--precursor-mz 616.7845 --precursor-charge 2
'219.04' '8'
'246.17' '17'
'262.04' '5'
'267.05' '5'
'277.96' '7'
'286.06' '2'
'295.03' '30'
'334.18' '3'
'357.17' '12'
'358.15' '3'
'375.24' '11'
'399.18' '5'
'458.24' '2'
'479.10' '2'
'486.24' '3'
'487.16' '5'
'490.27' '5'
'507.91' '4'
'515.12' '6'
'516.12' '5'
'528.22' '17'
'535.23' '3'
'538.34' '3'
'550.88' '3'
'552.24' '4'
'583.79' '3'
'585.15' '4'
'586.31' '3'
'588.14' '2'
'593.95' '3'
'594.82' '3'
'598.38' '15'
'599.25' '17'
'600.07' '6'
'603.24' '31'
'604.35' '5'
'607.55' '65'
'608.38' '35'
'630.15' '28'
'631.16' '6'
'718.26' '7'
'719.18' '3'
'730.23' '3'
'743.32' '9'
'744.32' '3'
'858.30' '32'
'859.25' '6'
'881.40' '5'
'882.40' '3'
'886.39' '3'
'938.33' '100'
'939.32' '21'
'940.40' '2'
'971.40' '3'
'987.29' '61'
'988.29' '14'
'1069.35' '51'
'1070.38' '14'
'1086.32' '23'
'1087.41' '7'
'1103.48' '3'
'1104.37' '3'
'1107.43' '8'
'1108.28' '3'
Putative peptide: (+26.02)-HMGYDIDEVK
Confidence in the match: 0.85
Not ruled out: something unlisted, 0.15
Explained intensity: 76%
Backbone bonds with an ion: 9 of 9
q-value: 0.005
Observed mass: 1231.554 Da
Order not fixed by the main ion series: none
Peak annotations: y2 (246.17), a2 (267.05), b2 (295.03), b3-H2O (334.18), y3-H2O (357.17), y3 (375.24), a4 (487.16), y4 (490.27), b4 (515.12), y5-H2O (585.15), y5 (603.24), y5 isotope (604.35), parent-H2O++ (607.55), b5 (630.15), b5 isotope (631.16), y6 (718.26), y6 isotope (719.18), b6 (743.32), b6 isotope (744.32), b7 (858.30), b7 isotope (859.25), y7 (881.40), y7 isotope (882.40), y8 (938.33), y8 isotope (939.32), b8 (987.29), b8 isotope (988.29), y9 (1069.35), y9 isotope (1070.38), b9 (1086.32), b9 isotope (1087.41)

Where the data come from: Conditions of this sample: run type: standard; material: synthetic tryptic peptide pool. Fragmentation by CID; spectra measured on Orbitrap Fusion ETD. The fragment scans are low resolution (about ±0.5 m/z). These are synthetic peptides, not a digest.